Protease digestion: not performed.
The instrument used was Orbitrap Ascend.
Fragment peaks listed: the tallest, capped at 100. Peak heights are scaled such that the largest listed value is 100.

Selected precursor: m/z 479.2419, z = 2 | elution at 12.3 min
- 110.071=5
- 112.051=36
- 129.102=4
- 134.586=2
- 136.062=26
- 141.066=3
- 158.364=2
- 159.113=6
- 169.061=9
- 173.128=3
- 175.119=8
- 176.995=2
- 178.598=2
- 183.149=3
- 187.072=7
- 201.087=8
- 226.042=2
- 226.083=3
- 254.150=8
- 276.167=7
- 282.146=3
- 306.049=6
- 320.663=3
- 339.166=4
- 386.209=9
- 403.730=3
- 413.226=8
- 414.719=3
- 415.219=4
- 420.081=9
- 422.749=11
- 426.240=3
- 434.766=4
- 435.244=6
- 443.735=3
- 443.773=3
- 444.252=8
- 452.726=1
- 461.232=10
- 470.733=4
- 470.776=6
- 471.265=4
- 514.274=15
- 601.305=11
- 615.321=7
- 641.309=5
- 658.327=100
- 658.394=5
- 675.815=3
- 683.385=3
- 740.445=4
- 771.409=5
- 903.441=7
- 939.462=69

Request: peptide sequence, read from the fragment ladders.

The precursor m/z of 479.2419 at charge 2+ translates to a neutral mass of 956.469 Da.

y series (read from the C-terminus; start 19.018, water plus a proton):
y1 175.119: +156.101 = R
y2 276.167: +101.048 = T
y3 413.226: +137.059 = H
y4 514.274: +101.048 = T
y5 601.305: +87.031 = S
y6 658.327: +57.022 = G
y7 771.409: +113.082 = L/I
The whole peptide (MH+) lies 186.07 above the last y ion, matching maybe W, or A + D, or E + G; order not shown

From these steps alone: [186.07 Da]LGSTHTR. L is written for L/I.

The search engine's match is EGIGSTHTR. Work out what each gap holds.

- EG: calculated 186.064, observed 186.07
Total: 956.468 Da calculated, 956.469 Da from the precursor.

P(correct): 99%
Assignments:
110.071,immonium H
169.061,b2-H2O
175.119,y1
187.072,b2
276.167,y2
282.146,b3-H2O
320.663,y6-H2O²⁺
339.166,b4-H2O
386.209,y7²⁺
413.226,y3
414.719,y8²⁺
470.733,prec-NH3²⁺
514.274,y4
601.305,y5
658.327,y6
771.409,y7